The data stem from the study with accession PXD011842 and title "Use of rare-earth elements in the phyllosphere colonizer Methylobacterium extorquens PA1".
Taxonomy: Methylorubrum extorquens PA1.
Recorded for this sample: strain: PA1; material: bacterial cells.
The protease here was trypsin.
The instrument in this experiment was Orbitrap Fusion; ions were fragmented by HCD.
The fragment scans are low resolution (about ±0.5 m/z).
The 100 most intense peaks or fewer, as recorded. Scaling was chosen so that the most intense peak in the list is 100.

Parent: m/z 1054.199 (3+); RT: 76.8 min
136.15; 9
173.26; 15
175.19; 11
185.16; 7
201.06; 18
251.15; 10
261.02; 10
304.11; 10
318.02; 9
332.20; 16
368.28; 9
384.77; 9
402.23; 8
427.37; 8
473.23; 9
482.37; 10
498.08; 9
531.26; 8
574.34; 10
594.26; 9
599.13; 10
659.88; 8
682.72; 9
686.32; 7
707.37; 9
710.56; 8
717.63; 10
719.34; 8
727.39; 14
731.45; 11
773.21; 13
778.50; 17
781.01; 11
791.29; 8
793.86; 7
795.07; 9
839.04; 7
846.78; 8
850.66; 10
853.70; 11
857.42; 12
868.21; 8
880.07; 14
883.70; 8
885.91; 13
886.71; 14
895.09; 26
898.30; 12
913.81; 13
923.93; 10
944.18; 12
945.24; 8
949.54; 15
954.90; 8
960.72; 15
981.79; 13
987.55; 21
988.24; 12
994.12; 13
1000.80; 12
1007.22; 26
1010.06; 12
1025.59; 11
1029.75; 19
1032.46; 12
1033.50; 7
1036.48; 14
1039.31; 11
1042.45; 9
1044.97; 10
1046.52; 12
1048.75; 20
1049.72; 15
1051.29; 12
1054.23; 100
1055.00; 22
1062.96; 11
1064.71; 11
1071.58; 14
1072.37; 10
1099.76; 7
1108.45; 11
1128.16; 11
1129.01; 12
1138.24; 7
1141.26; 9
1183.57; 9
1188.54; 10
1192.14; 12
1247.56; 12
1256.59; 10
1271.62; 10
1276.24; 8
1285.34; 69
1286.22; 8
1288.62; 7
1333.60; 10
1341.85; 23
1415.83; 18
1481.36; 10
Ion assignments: y22^2 (1285.34), y23^3 (895.09), y17^2 (1007.22), y23^2 (1341.85), y25^3 (987.55), b2 (201.06), b7 (778.50), b3 (332.20), a2 (173.26), y16^2 (949.54), y18^2 (1071.58), y20^2 (1192.14), y9 (1108.45), y19^2 (1128.16), y1 (175.19), y10 (1271.62), b5-H2O (574.34), y2 (304.11), y21^2 (1256.59), immonium Y (136.15), y6 (719.34), y4 (531.26)
Candidate peptides:
#1 TVMFLGEQIEDQKVTAVYFNQGMKVER | almost certain, 99%
Share of listed intensity explained: 29% | Bonds covered: 16 of 26 | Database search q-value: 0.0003 | Protein match: Cell envelope protein SmpA (BK022_07570, A0A1S1P753) | Protein positions: 81-107 | Order not fixed by the main ion series: T1-V2, Q12-V17, F19-Q21, G22-M23, K24-V25